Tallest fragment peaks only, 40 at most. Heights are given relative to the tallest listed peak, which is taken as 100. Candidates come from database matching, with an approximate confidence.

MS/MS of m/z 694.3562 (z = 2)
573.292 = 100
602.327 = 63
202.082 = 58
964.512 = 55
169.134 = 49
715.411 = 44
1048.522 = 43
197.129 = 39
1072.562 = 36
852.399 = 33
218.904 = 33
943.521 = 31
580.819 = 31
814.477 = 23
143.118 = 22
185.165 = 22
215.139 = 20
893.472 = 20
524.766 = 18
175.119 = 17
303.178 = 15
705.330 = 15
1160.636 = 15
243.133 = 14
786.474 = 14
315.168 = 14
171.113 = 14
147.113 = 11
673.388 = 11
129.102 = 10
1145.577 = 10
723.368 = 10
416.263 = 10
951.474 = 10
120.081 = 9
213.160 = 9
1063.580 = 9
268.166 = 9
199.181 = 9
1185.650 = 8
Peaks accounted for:
  573.292 y9++
  1048.522 y8
  852.399 y6
  215.139 a2
  524.766 y8++
  175.119 y1
  303.178 y2
  705.330 y5
  243.133 b2
  1145.577 y9
  951.474 y7
  120.081 F immonium
First choice: ELPPVFSWEQR (99%)
Elemental formula: C65H94N16O18
Monoisotopic mass: 1386.6932 Da
Mass error: +3.3 ppm
Share of listed intensity explained: 31%
Backbone bonds with an ion: 7 of 10
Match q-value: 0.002
Measured neutral mass: 1386.698 Da
Residues whose order the peaks leave open: E1-L2, S7-E9

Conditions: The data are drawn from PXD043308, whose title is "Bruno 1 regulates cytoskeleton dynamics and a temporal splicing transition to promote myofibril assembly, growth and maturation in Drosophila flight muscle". The sample was prepared from Drosophila melanogaster. Sample conditions: material: flight muscle. The peptides result from digestion with trypsin. Acquisition details: instrument Q Exactive HF, fragmentation HCD.